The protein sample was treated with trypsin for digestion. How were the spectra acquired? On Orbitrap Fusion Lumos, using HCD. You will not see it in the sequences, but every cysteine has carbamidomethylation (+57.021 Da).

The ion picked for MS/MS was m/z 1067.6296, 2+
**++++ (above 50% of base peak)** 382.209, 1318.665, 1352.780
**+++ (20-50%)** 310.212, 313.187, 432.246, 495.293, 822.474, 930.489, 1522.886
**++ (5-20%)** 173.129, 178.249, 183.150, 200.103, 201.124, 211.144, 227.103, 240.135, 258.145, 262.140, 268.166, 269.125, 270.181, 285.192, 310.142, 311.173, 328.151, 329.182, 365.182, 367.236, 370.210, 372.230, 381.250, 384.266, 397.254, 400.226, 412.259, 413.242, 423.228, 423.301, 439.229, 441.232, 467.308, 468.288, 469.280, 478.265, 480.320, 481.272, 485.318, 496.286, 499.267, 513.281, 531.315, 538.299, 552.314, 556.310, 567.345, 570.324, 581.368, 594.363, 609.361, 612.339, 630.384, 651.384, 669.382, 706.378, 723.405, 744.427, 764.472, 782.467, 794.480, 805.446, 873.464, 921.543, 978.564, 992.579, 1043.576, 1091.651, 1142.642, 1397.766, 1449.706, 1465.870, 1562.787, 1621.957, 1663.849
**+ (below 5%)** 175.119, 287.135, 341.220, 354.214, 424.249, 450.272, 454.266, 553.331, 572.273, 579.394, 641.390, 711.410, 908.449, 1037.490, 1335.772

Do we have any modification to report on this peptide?
No, there is none to report.

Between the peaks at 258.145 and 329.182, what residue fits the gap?
Taking the difference yields 71.037, in agreement with alanine (A), residue mass 71.037.

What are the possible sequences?
1. SIGAALVGIPIVIGENVVGIDK	99%

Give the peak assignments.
{"262.140": "y2", "432.246": "y4", "531.315": "y5", "630.384": "y6", "744.427": "y7", "873.464": "y8", "930.489": "y9", "1043.576": "y10", "1142.642": "y11", "1352.780": "y13", "1465.870": "y14", "1522.886": "y15", "1621.957": "y16", "201.124": "b2", "258.145": "b3", "329.182": "b4", "240.135": "b3-H2O", "311.173": "b4-H2O", "382.209": "b5-H2O", "495.293": "b6-H2O", "594.363": "b7-H2O", "651.384": "b8-H2O", "764.472": "b9-H2O", "173.129": "a2", "183.150": "internal-IP-CO", "200.103": "internal-GAA", "211.144": "internal-IP", "268.166": "internal-GIP", "270.181": "internal-LVG", "310.212": "internal-PIV", "313.187": "internal-NVV", "341.220": "internal-ALVG", "367.236": "internal-VGIP", "370.210": "internal-NVVG", "381.250": "internal-GIPI", "480.320": "internal-PIVIG", "609.361": "internal-PIVIGE"}

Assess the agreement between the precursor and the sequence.
With a calculated m/z of 1067.6277, the error comes to +1.8 ppm.

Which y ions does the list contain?
y2, y4, y5, y6, y7, y8, y9, y10, y11, y13, y14, y15 and y16.